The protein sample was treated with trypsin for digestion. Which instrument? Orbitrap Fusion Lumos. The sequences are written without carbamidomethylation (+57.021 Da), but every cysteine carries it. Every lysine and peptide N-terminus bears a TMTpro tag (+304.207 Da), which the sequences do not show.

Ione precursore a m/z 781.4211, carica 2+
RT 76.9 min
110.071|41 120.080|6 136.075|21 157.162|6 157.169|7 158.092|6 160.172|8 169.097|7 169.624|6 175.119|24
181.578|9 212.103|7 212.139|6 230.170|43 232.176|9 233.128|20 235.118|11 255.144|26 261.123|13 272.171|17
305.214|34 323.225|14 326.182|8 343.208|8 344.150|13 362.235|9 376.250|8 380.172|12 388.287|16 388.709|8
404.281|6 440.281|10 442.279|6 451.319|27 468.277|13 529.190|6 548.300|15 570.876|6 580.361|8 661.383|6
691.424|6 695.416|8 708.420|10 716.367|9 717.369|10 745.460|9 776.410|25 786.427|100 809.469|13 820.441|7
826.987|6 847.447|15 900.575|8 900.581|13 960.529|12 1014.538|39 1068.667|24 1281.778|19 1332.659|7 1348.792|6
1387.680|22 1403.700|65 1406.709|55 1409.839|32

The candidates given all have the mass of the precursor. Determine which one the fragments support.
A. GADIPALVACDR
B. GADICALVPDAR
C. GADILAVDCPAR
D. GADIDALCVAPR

D

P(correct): 99%
Peak identities:
y7: 786.43
y9: 1014.54
tag ion: 305.21
y2-NH3: 255.14
b5: 776.41
y1: 175.12
y2: 272.17
b3: 548.30
b6: 847.45
b7: 960.53
b1: 362.24
y3: 343.21
y3-NH3: 326.18
y1-NH3: 158.09
b4: 661.38
y4: 442.28